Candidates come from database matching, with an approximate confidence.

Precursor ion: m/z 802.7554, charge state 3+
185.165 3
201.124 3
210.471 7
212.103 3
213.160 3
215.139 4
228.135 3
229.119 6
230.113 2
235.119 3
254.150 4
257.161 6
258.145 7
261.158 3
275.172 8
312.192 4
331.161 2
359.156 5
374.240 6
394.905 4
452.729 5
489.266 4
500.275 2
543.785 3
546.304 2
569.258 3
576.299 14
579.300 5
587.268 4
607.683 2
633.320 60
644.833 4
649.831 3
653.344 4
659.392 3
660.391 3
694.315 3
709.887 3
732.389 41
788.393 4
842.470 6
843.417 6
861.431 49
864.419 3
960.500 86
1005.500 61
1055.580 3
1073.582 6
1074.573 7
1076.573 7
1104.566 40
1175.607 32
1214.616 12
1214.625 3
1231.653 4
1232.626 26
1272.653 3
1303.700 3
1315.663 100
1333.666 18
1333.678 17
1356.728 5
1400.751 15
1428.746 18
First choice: TPLPHISGSDVAGTIVEVGSDVQK (prob. 98%)
PTMs: none
Calculated monoisotopic mass: 2405.2438 Da
Bonds covered: 16 of 23
From protein: Putative NAD-dependent alcohol dehydrogenase (adh4, A0A060HUC6)
Taxon: Nitrososphaera viennensis
Observed mass: 2405.244 Da
Stretches of unproven order: T1-L3, P4-H5, S7-D10, Q23-K24
Explained peaks:
185.165 3 int(IV-28)
201.124 3 int(IS)
210.471 7 none
212.103 3 int(AGT-18)
213.160 3 int(IV)
215.139 4 int(TI)
228.135 3 int(VQ)
229.119 6 int(VE)
230.113 2 int(AGT)
235.119 3 int(PH)
254.150 4 none
257.161 6 y2-18
258.145 7 y2-17
261.158 3 none
275.172 8 y2
312.192 4 b3
331.161 2 none
359.156 5 int(GSDV)
374.240 6 y3
394.905 4 none
452.729 5 none
489.266 4 y4
500.275 2 none
543.785 3 b11-18^2
546.304 2 b5
569.258 3 none
576.299 14 y5
579.300 5 b12-18^2
587.268 4 none
607.683 2 none
633.320 60 y6
644.833 4 none
649.831 3 none
653.344 4 none
659.392 3 b6
660.391 3 none
694.315 3 none
709.887 3 none
732.389 41 y7
788.393 4 none
842.470 6 none
843.417 6 y8-18
861.431 49 y8
864.419 3 none
960.500 86 y9
1005.500 61 b10
1055.580 3 y10-18
1073.582 6 y10
1074.573 7 none
1076.573 7 a11
1104.566 40 b11
1175.607 32 b12
1214.616 12 b13-18
1214.625 3 y12-17
1231.653 4 y12
1232.626 26 b13
1272.653 3 none
1303.700 3 none
1315.663 100 b14-18
1333.666 18 none
1333.678 17 b14
1356.728 5 none
1400.751 15 none
1428.746 18 b15-18

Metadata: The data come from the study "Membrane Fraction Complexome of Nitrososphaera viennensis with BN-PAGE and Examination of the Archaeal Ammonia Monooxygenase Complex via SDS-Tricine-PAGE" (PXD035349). Source organism: Nitrososphaera viennensis EN76. The sample: strain: EN76; material: membrane fraction; medium: freshwater medium with ammonium chloride and pyruvate; setting: continuous bioreactor culture; extract: n-dodecyl-beta-D-maltoside solubilised membrane proteins, gel bands. Digestion enzyme: trypsin. Instrument: Q Exactive HF. Fragments with a clear isotope pattern were recalculated as singly charged ions.